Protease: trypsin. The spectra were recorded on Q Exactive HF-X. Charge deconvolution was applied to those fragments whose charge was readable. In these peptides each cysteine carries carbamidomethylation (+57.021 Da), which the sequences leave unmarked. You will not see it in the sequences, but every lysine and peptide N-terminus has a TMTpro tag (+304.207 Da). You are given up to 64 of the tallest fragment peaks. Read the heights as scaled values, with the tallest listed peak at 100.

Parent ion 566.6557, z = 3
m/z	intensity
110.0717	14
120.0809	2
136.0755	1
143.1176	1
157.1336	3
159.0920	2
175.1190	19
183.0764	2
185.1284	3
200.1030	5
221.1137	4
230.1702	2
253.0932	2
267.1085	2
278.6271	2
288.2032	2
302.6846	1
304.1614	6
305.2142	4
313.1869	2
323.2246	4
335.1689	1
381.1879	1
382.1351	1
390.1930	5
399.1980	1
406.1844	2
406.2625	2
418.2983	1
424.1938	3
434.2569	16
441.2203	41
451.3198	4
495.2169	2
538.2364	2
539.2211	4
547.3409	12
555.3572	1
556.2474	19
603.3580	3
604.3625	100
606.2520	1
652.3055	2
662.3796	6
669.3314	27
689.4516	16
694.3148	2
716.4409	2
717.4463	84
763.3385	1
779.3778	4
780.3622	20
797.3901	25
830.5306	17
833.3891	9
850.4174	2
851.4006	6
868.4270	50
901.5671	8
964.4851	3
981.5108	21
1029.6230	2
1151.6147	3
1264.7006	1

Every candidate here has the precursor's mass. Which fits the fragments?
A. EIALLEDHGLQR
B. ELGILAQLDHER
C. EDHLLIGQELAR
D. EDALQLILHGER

ELGILAQLDHER, choice B.

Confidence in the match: 99%
Fragment annotation: 110.0717 immonium H; 157.1336 internal LA-28; 175.1190 y1; 185.1284 internal LA; 200.1030 internal AQ; 221.1137 y3^2+; 253.0932 internal DH; 267.1085 internal HE; 278.6271 y4^2+; 304.1614 y2; 305.2142 intact tag; 313.1869 internal LAQ; 335.1689 y5^2+; 382.1351 internal DHE; 390.1930 y6-18^2+; 399.1980 y6^2+; 406.2625 a1; 424.1938 y3-17; 434.2569 b1; 441.2203 y3; 495.2169 internal LDHE; 538.2364 y4-18; 539.2211 y4-17; 547.3409 b2; 556.2474 y4; 604.3625 b3; 652.3055 y5-17; 669.3314 y5; 689.4516 a4; 717.4463 b4; 779.3778 y6-18; 780.3622 y6-17; 797.3901 y6; 830.5306 b5; 850.4174 y7-18; 851.4006 y7-17; 868.4270 y7; 901.5671 b6; 964.4851 y8-17; 981.5108 y8; 1029.6230 b7; 1151.6147 y10; 1264.7006 y11